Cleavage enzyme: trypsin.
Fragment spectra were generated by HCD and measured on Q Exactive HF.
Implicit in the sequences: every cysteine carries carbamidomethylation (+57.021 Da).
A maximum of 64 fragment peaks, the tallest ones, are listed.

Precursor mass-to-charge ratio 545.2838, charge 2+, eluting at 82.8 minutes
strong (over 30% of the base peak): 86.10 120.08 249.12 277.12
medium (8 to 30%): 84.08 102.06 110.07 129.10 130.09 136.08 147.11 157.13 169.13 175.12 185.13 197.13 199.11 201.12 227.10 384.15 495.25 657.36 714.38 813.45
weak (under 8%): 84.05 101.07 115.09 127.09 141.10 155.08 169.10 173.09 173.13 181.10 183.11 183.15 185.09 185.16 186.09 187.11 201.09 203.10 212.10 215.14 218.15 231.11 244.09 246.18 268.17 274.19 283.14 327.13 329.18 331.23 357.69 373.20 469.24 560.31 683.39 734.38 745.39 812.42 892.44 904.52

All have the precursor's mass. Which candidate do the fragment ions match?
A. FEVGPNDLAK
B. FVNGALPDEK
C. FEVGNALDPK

FEVGPNDLAK (A).

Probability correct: 99%
Peak assignments: 84.05 is immonium E-18 | 84.08 is immonium K-17 | 86.10 is immonium L/I | 102.06 is immonium E | 120.08 is immonium F | 127.09 is int(GP-28) | 129.10 is y1-18 | 130.09 is y1-17 | 147.11 is y1 | 155.08 is int(GP) | 157.13 is int(LA-28) | 185.13 is int(LA) | 201.12 is y2-17 | 212.10 is int(PN) | 218.15 is y2 | 249.12 is a2 | 277.12 is b2 | 327.13 is int(PND) | 329.18 is y6^2+ | 331.23 is y3 | 357.69 is y7^2+ | 384.15 is int(GPND) | 560.31 is y5 | 657.36 is y6 | 714.38 is y7 | 813.45 is y8